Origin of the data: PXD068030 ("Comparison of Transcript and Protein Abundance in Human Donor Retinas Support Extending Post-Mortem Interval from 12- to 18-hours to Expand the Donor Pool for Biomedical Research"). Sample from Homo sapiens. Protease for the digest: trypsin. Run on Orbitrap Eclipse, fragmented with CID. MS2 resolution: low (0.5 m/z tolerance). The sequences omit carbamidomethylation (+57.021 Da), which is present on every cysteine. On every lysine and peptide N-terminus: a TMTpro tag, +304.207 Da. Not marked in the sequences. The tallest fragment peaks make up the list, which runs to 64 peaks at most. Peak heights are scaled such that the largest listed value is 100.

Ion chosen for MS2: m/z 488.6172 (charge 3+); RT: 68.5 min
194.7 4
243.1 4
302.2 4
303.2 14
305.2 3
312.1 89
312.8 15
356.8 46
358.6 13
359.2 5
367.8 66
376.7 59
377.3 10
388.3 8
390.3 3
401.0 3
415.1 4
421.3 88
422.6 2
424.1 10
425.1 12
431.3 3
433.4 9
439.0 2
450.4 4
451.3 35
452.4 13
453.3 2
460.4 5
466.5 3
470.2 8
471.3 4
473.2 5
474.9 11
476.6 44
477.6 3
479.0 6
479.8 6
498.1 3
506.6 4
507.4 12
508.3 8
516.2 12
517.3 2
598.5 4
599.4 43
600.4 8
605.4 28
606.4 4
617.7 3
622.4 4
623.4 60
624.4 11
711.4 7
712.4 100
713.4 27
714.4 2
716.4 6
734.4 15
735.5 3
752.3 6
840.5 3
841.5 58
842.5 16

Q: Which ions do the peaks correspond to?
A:
451.3  y1
508.3  y2
623.4  y3
312.1  y3^2+
752.3  y4
376.7  y4^2+
433.4  y5^2+
599.4  b2
712.4  b3
356.8  b3^2+
841.5  b4
421.3  b4^2+
605.4  y3-H2O
734.4  y4-H2O
600.4  b2 iso1
624.4  y3 iso1
713.4  b3 iso1
735.5  y4-H2O iso1
842.5  b4 iso1

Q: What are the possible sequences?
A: FFLEDGK
Certainty: 99%
Also possible: n/a

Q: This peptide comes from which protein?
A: WD repeat-containing protein 17 (WDR17, Q8IZU2), residues 1287 to 1293.

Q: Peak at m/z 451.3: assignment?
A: m/z 451.3 is y1: the last residue (K), charge 1+.

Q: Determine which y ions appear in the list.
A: y1, y2, y3, y4 and y5.

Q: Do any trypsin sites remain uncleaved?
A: No missed cleavages.